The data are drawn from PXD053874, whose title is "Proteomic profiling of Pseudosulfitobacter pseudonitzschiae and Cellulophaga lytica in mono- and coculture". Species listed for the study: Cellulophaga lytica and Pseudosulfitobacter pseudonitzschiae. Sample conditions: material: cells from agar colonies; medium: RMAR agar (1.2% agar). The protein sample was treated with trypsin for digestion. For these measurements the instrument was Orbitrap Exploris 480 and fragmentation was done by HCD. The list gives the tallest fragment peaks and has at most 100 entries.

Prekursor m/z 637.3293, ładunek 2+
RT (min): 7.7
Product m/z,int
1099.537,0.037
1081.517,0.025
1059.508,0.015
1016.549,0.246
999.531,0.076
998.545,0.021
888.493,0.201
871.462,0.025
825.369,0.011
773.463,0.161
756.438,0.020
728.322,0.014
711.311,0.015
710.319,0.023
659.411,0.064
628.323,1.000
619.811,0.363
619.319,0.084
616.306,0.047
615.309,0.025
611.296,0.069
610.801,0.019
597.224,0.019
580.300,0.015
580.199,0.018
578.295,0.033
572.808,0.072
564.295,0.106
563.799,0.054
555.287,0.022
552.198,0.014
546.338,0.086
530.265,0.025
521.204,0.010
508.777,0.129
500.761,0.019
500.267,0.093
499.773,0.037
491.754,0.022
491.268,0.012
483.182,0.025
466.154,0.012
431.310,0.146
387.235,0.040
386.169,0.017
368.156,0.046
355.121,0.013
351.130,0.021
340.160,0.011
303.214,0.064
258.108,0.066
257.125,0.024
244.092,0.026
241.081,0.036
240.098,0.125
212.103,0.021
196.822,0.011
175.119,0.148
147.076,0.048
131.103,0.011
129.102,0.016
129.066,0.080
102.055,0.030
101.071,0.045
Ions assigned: imm(Q) = 101.071 | a1 = 102.055 | y1 = 175.119 | b2-H2O = 240.098 | b2-NH3 = 241.081 | int. QD = 244.092 | int. QQ = 257.125 | b2 = 258.108 | y2 = 303.214 | b3-H2O = 368.156 | b3 = 386.169 | y6^2+ = 387.235 | y3 = 431.310 | b4-H2O = 483.182 | y8-H2O^2+ = 499.773 | y8-NH3^2+ = 500.267 | y8^2+ = 508.777 | y4 = 546.338 | y9-H2O^2+ = 563.799 | y9-NH3^2+ = 564.295 | y9^2+ = 572.808 | b5-H2O = 597.224 | p-H2O^2+ = 628.323 | b6-H2O = 710.319 | b6 = 728.322 | y6-NH3 = 756.438 | y6 = 773.463 | y7-NH3 = 871.462 | y7 = 888.493 | y8-H2O = 998.545 | y8-NH3 = 999.531 | y8 = 1016.549 | b9-H2O = 1081.517 | b9 = 1099.537
Suggested sequence: EQQDNLDKKR
Assignment confidence: confident
Modified residues: none
Theoretical neutral mass: 1272.6422 Da
Error: +1.4 ppm
Bond coverage: 8 of 9
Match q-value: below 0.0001
Source protein: Chromosome segregation protein (Celly_2408, F0RHF9)
Protein positions: 430-439
Protein's organism: Cellulophaga lytica
Measured neutral mass: 1272.644 Da